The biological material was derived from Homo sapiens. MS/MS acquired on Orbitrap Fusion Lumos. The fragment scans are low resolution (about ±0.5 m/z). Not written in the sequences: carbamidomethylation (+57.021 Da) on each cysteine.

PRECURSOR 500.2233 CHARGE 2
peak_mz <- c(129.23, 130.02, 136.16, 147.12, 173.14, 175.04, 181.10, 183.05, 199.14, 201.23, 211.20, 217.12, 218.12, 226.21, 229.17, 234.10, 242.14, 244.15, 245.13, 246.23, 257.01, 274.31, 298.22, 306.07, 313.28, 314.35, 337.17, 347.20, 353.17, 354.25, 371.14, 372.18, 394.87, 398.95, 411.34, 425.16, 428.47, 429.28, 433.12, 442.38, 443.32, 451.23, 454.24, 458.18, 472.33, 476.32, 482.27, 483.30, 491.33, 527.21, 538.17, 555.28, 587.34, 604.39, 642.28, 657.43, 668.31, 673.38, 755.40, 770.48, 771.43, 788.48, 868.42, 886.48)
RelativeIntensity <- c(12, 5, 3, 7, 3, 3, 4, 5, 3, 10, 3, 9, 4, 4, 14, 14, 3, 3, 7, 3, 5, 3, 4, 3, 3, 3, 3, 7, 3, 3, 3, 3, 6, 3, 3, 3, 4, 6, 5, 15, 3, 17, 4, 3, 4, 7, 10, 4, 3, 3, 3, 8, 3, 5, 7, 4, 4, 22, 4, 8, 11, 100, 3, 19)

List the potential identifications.
IENS(ph)ELSK (confidence 0.99)

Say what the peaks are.
147.12 is y1, 234.10 is y2, 347.20 is y3, 476.32 is y4, 886.48 is y7, 129.23 is y1-H2O, 217.12 is y2-NH3, 458.18 is y4-H2O, 788.48 is y7-H3PO4, 868.42 is y7-H2O, 555.28 is b5-H3PO4, 668.31 is b6-H3PO4, 755.40 is b7-H3PO4, 451.23 is parent-H3PO4++

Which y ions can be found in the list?
y1, y2, y3, y4 and y7.

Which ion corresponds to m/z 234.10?
m/z 234.10 represents y2, namely the last 2 residues (SK), charge 1+.